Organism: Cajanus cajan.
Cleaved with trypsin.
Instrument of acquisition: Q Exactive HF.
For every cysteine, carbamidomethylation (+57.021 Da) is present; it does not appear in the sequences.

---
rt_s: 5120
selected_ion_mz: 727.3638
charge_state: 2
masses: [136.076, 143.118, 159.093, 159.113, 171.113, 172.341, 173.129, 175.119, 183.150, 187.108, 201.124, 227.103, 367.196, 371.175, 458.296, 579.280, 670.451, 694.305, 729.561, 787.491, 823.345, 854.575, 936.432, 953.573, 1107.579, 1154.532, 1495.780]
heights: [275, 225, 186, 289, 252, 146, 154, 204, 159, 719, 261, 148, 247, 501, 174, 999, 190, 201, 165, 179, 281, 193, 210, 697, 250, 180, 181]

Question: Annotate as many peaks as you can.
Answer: 367.196 [y3 +GYK], 579.280 [y5 +PD], 694.305 [y6 +D], 823.345 [y7 +E], 936.432 [y8 +I], 1154.532 [y10 +AF], 187.108 [b2 +SV], 159.113 [a2], 136.076 [imm. Y]

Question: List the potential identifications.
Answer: SVIAFIEDPDGYK
Conf.: 99%
Alternative assignments: n/a

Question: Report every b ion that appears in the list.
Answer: b2.

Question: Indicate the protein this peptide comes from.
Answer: Lactoylglutathione lyase (KK1_016150, A0A151T3M1), residues 196 to 208.

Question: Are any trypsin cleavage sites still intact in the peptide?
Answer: Missed cleavages: none.

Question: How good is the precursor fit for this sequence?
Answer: Since the calculated m/z is 727.3641, the error works out to -0.4 ppm.